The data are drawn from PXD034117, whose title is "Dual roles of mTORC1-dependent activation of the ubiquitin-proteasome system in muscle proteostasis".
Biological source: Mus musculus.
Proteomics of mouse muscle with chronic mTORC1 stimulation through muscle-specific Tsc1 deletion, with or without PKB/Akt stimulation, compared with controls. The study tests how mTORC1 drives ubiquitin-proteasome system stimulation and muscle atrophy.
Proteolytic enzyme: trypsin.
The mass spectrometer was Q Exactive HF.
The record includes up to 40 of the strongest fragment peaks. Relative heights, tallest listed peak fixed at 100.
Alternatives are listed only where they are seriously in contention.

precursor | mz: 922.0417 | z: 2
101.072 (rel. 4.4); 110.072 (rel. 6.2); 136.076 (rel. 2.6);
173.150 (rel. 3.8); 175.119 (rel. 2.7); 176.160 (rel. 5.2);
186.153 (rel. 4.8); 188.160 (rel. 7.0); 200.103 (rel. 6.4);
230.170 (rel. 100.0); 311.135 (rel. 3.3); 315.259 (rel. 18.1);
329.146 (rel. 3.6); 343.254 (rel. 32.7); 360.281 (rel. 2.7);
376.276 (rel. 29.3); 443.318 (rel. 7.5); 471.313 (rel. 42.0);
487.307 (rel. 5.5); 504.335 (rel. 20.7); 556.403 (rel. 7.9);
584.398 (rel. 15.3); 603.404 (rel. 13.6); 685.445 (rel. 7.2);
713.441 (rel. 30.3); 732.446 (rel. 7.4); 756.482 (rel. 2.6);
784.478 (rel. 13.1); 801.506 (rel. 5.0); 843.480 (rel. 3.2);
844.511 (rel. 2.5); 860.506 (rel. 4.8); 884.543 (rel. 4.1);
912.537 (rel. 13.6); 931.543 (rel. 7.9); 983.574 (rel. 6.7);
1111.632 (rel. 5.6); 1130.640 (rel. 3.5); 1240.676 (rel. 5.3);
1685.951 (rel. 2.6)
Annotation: y(1) +K(tmt) = 376.276, y(2) +Q = 504.335, y(3) +V = 603.404, y(4) +E = 732.446, y(5) +Q = 860.506, y(6) +A = 931.543, y(8) +AQ = 1130.640, b(1) +(tmt)-L = 343.254, b(2) +Q = 471.313, b(3) +L = 584.398, b(4) +E = 713.441, b(5) +A = 784.478, b(6) +Q = 912.537, b(7) +A = 983.574, b(8) +Q = 1111.632, b(9) +E = 1240.676, y(2)-NH3 = 487.307, y(5)-NH3 = 843.480, a(1) = 315.259, a(2) = 443.318, a(3) = 556.403, a(4) = 685.445, a(5) = 756.482, a(6) = 884.543, internal-AQ = 200.103, internal-EAQ-H2O = 311.135, internal-EAQ = 329.146, imm. Q = 101.072, intact tag = 230.170
Candidate: (tmt)-LQLEAQAQEVQK(tmt)
Reliability: confident, 99%
Mods: a TMT 6/10/11-plex tag on the N-terminus and a TMT 6/10/11-plex tag on K12; Calculated monoisotopic mass: 1842.0617 Da; Precursor error: +3.9 ppm; Matched intensity: 90%; Bonds covered: 11 of 11; Protein: Small ribosomal subunit protein mS26 (Mrps26, Q80ZS3); Protein positions: 124-135; Measured neutral mass: 1842.069 Da; Residues the ladder does not order: none